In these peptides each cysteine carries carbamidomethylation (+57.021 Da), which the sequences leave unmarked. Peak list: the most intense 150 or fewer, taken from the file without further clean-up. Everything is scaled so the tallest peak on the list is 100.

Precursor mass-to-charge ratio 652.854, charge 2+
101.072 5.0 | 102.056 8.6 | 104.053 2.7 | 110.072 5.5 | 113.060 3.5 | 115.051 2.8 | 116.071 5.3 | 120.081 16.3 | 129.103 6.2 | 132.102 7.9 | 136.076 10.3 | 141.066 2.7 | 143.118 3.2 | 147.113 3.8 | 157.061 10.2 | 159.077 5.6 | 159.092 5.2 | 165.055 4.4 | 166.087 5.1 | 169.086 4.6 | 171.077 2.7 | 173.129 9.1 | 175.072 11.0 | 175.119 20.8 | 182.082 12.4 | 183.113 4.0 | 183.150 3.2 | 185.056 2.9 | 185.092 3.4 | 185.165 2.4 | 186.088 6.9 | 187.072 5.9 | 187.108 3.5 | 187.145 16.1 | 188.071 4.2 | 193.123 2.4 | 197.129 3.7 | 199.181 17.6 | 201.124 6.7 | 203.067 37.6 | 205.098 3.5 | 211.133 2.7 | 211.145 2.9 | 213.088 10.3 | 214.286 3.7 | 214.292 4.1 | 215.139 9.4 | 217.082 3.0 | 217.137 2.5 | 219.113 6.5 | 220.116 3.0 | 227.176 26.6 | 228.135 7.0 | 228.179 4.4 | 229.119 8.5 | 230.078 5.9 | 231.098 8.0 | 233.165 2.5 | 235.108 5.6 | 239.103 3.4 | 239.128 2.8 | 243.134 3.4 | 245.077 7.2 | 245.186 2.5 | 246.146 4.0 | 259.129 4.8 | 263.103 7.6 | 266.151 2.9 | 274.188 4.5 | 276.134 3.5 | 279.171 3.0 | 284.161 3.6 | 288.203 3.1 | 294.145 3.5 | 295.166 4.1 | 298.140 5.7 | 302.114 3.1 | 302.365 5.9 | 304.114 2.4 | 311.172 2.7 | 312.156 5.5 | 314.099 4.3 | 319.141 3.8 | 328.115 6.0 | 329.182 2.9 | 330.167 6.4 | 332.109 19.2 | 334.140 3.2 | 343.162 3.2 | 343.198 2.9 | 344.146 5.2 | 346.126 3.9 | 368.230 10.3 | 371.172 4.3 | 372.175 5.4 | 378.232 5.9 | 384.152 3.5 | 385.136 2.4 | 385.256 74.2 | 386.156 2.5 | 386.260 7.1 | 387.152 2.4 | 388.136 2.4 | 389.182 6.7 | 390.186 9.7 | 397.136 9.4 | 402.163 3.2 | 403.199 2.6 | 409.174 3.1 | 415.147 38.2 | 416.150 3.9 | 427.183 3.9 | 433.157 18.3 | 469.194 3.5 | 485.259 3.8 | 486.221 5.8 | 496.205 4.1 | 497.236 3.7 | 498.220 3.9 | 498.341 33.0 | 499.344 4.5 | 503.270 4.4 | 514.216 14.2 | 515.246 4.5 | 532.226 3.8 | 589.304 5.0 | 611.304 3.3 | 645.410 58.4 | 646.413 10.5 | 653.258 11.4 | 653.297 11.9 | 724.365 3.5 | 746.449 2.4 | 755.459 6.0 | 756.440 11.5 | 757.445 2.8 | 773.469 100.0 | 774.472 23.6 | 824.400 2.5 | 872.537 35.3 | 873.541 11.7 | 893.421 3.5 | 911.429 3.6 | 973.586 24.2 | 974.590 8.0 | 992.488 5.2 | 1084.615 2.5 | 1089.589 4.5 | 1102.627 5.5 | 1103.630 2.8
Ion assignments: 175.119 y1+ +R, 288.203 y2+ +L, 385.256 y3+ +P, 498.341 y4+ +L, 645.410 y5+ +F, 773.469 y6+ +Q, 872.537 y7+ +V, 973.586 y8+ +T, 1102.627 y9+ +E, 203.067 b2+ +SD, 332.109 b3+ +E, 433.157 b4+ +T, 532.226 b5+ +V, 368.230 y3-NH3+, 756.440 y6-NH3+, 1084.615 y9-H2O+, 185.056 b2-H2O+, 314.099 b3-H2O+, 415.147 b4-H2O+, 514.216 b5-H2O+, 175.072 a2+, 304.114 a3+, 173.129 TV-CO internal, 183.113 TV-H2O internal, 183.150 LP-CO internal, 201.124 TV internal, 211.145 LP internal, 213.088 ET-H2O internal, 217.082 DE-CO internal, 228.135 VQ internal, 231.098 ET internal, 245.077 DE internal, 276.134 QF internal, 311.172 TVQ-H2O internal, 312.156 ETV-H2O internal, 328.115 DET-H2O internal, 329.182 TVQ internal, 330.167 ETV internal, 346.126 DET internal, 101.072 imm. Q, 102.056 imm. E, 120.081 imm. F, 386.260 y3+ isotope, 416.150 b4-H2O+ isotope, 499.344 y4+ isotope, 646.413 y5+ isotope, 757.445 y6-NH3+ isotope, 774.472 y6+ isotope, 873.541 y7+ isotope, 974.590 y8+ isotope, 1103.630 y9+ isotope
Candidates:
1) SDETVQFLPLR: good
Molecular formula: C58H93N15O19
Calculated monoisotopic mass: 1303.6772 Da
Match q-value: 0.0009
Order not shown by the fragments: S1-D2

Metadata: The biological source of the sample is Legionella pneumophila. The study asks how transmembrane-domain effectors of Legionella pneumophila are secreted by the type IVb (Dot/Icm) secretion system. Bacterial crude membranes were separated on a sucrose density gradient into 12 fractions, and fractions were analysed by in-gel digestion and LC-MS/MS to profile effector localisation. Some inner membrane samples were urea-extracted before analysis. The peptides result from digestion with trypsin. Measured on Q Exactive (HCD).